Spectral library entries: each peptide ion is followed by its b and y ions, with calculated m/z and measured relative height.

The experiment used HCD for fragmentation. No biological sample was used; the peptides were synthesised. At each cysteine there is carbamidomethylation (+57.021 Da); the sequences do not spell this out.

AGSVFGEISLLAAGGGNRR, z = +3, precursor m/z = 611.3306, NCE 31
129.066;20 <b2>|175.119;10 <y1>|216.098;80 <b3>|315.166;30 <b4>|492.789;10 <y10²⁺>|536.305;60 <y11²⁺>|592.847;100 <y12²⁺>|657.368;80 <y13²⁺>
685.879;639 <y14²⁺>|759.413;999 <y15²⁺>|808.947;90 <y16²⁺>|852.463;50 <y17²⁺>|880.974;30 <y18²⁺>

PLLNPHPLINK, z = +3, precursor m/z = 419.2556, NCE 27
147.113;130 <y1>|211.144;460 <b2>|261.156;210 <y2>|292.692;330 <y5²⁺>|324.228;110 <b3>|336.695;160 <b6²⁺>|361.221;230 <y6²⁺>|374.240;170 <y3>
385.221;50 <b7²⁺>|409.748;460 <y7²⁺>|438.271;290 <b4>|441.763;190 <b8²⁺>|466.769;150 <y8²⁺>|487.324;90 <y4>|498.305;50 <b9²⁺>|523.311;290 <y9²⁺>
535.324;150 <b5>|555.327;20 <b10²⁺>|579.853;240 <y10²⁺>|584.377;999 <y5>|672.383;190 <b6>|721.436;80 <y6>|818.488;370 <y7>|932.531;70 <y8>

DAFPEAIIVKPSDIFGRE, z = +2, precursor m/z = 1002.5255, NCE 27
187.071;30 <b2>|304.162;30 <y2>|334.140;110 <b3>|431.193;30 <b4>|508.251;190 <y4>|560.235;60 <b5>|621.336;190 <y5>|630.851;30 <y11²⁺>
631.272;240 <b6>|687.393;90 <y12²⁺>|722.912;80 <y13²⁺>|744.356;330 <b7>|823.394;20 <y7>|835.959;999 <y15²⁺>|857.440;180 <b8>|909.493;150 <y16²⁺>
920.447;719 <y8>|928.999;60 <b17²⁺>|945.012;140 <y17²⁺>|956.509;120 <b9>|1048.542;380 <y9>|1147.611;330 <y10>|1260.695;280 <y11>|1373.779;70 <y12>
1383.715;30 <b13>

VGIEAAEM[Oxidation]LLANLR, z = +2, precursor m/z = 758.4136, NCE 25
157.097;32 <b2>|175.119;190 <y1>|270.181;190 <b3>|288.203;238 <y2>|399.224;301 <b4>|402.246;507 <y3>|470.261;222 <b5>|473.283;999 <y4>
523.787;16 <y9²⁺>|541.298;190 <b6>|559.305;32 <y10²⁺>|586.367;412 <y5>|623.827;174 <y11²⁺>|670.341;111 <b7>|680.369;111 <y12²⁺>|699.451;238 <y6>
708.879;32 <y13²⁺>|817.376;95 <b8>|846.487;270 <y7>|930.460;174 <b9>|975.529;412 <y8>|1043.544;190 <b10>|1046.566;460 <y9>|1114.581;95 <b11>
1117.603;365 <y10>|1228.624;63 <b12>|1246.646;159 <y11>|1341.708;48 <b13>

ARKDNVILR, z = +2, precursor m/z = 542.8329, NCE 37
175.119;999 <y1>|228.146;90 <b2>|288.203;80 <y2>|342.693;70 <b6²⁺>|356.240;90 <b3>|399.235;100 <b7²⁺>|401.287;100 <y3>|429.264;80 <y7²⁺>
471.267;230 <b4>|614.398;330 <y5>|684.379;90 <b6>|729.425;210 <y6>|797.463;190 <b7>|857.520;300 <y7>|910.547;220 <b8>

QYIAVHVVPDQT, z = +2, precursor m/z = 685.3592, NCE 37
120.066;328 <y1>|248.124;400 <y2>|292.129;414 <b2>|356.692;57 <b6²⁺>|363.151;128 <y3>|398.203;29 <y7²⁺>|405.213;285 <b3>|460.204;999 <y4>
476.250;271 <b4>|559.272;185 <y5>|575.319;171 <b5>|712.378;557 <b6>|811.446;428 <b7>|910.515;157 <b8>|965.505;29 <y9>|1078.589;29 <y10>
1122.594;29 <b10>

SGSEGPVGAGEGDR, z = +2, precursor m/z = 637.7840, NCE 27
145.061;50 <b2>|175.119;60 <y1>|232.093;130 <b3>|290.146;10 <y2>|347.167;110 <y3>|361.135;140 <b4>|418.157;100 <b5>|429.209;280 <y9²⁺>
457.720;260 <y10²⁺>|476.210;40 <y4>|515.210;20 <b6>|522.241;110 <y11²⁺>|533.231;390 <y5>|565.757;140 <y12²⁺>|594.268;40 <y13²⁺>|604.269;200 <y6>
614.278;190 <b7>|661.290;999 <y7>|671.299;40 <b8>|742.337;80 <b9>|760.358;70 <y8>|857.411;639 <y9>|914.433;649 <y10>|928.401;20 <b11>
1043.475;70 <y11>|1130.507;10 <y12>

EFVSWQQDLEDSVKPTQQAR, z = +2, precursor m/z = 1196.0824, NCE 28
277.118;71 <b2>|700.374;999 <y6>|828.469;285 <y7>|871.937;71 <y15²⁺>|964.977;71 <y16²⁺>|1008.493;214 <y17²⁺>|1009.479;71 <b17²⁺>|1014.569;285 <y9>
1058.027;71 <y18²⁺>|1129.596;143 <y10>|1258.639;71 <y11>|1371.723;143 <y12>

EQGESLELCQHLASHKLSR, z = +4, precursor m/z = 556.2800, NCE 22
258.108;79 <b2>|375.235;11 <y3>|446.235;45 <y11³⁺>|483.930;148 <y12³⁺>|524.804;23 <y9²⁺>|526.944;318 <y13³⁺>|564.638;363 <y14³⁺>|588.833;11 <y10²⁺>
593.649;999 <y15³⁺>|636.663;102 <y16³⁺>|655.671;931 <y17³⁺>|668.849;68 <y11²⁺>|698.357;11 <y18³⁺>|725.391;79 <y12²⁺>|789.912;91 <y13²⁺>|846.454;11 <y14²⁺>
889.970;34 <y15²⁺>

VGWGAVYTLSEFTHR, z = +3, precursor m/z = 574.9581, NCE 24
157.097;200 <b2>|175.119;40 <y1>|280.651;20 <y4²⁺>|312.178;30 <y2>|343.176;80 <b3>|345.172;10 <y5²⁺>|388.688;50 <y6²⁺>|400.198;60 <b4>
413.226;40 <y3>|445.230;20 <y7²⁺>|471.235;40 <b5>|495.754;50 <y8²⁺>|560.294;80 <y4>|570.303;30 <b6>|577.285;150 <y9²⁺>|626.820;180 <y10²⁺>
662.338;170 <y11²⁺>|689.337;60 <y5>|690.849;939 <y12²⁺>|776.369;240 <y6>|783.889;589 <y13²⁺>|812.399;999 <y14²⁺>|889.453;130 <y7>|990.500;140 <y8>
1153.564;140 <y9>|1252.632;30 <y10>

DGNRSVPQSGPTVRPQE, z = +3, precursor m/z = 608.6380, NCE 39
148.060;220 <y1>|276.119;40 <y2>|363.680;110 <b7²⁺>|373.172;210 <y3>|413.725;130 <y7²⁺>|443.200;120 <b4>|529.273;160 <y4>|530.232;320 <b5>
628.341;260 <y5>|629.300;999 <b6>|729.389;370 <y6>|826.442;629 <y7>|854.411;110 <b8>|883.463;290 <y8>|970.495;490 <y9>|998.465;70 <b10>
1098.554;40 <y10>|1195.607;30 <y11>